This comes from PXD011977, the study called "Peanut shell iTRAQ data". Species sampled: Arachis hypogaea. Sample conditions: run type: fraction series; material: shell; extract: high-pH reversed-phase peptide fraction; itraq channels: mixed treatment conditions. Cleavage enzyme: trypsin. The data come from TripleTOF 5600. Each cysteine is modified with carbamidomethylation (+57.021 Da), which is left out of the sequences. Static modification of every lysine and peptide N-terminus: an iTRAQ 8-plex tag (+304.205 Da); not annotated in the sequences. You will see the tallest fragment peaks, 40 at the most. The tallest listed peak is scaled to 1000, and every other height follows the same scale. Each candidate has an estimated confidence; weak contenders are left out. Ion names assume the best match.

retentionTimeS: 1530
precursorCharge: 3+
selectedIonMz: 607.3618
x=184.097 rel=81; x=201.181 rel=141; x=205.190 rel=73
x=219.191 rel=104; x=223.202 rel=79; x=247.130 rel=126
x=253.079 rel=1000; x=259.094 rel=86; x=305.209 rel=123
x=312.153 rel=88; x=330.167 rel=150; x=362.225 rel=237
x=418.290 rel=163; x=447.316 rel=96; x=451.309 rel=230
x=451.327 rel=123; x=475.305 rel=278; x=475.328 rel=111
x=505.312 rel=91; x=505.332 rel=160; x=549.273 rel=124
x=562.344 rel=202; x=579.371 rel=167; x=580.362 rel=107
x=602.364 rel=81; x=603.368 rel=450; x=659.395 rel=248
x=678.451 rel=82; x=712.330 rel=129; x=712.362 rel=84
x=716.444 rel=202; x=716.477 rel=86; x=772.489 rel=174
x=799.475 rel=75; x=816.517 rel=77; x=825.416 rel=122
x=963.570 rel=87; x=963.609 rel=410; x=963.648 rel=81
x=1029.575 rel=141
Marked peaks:
451.327: y_1 +K
579.371: y_2 +Q
678.451: y_3 +V
418.290: b_1 +L
505.332: b_2 +S
659.395: b_4 +PG
772.489: b_5 +I
1029.575: b_7 +QE
562.344: y_2-NH3
305.209: tag ion
Candidate peptides:
- LSPGIQELVQK: near certain, 99%
Modified residues: only the fixed ones; Formula: C68[13C]14H142N20[15N]2O23; Calculated monoisotopic mass: 1819.1029 Da; Bond coverage: 8 of 10; Stretches of unproven order: P3-G4, Q6-E7